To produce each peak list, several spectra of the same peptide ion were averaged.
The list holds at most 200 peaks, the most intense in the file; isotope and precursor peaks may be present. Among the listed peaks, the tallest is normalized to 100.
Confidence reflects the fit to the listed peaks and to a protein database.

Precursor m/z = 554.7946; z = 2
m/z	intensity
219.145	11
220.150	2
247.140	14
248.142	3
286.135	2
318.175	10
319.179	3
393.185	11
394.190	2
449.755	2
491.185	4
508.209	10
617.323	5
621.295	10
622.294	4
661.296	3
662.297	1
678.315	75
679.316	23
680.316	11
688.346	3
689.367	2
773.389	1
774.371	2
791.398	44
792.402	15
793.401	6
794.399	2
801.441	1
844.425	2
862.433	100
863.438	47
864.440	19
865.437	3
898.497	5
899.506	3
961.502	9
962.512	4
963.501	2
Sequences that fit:
1. FVALGLDMSR (prob. 99%)
Modified residues: none | Matched intensity: 96% | Order not fixed by the main ion series: M8-R10
Annotated peaks: a2 219.145, a2 iso1 220.150, b2 247.140, b2 iso1 248.142, internal-GLD 286.135, b3 318.175, b3 iso1 319.179, y3 393.185, y3 iso1 394.190, y4-NH3 491.185, y4 508.209, y5 621.295, y5 iso1 622.294, y6-NH3 661.296, y6-NH3 iso1 662.297, y6 678.315, y6 iso1 679.316, y6 iso2 680.316, y7-H2O 773.389, y7-NH3 774.371, y7 791.398, y7 iso1 792.402, y7 iso2 793.401, y7 iso3 794.399, y8-H2O 844.425, y8 862.433, y8 iso1 863.438, y8 iso2 864.440, y8 iso3 865.437, y9 961.502, y9 iso1 962.512, y9 iso2 963.501

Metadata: Derived from Zea mays. Fragmentation type: CID.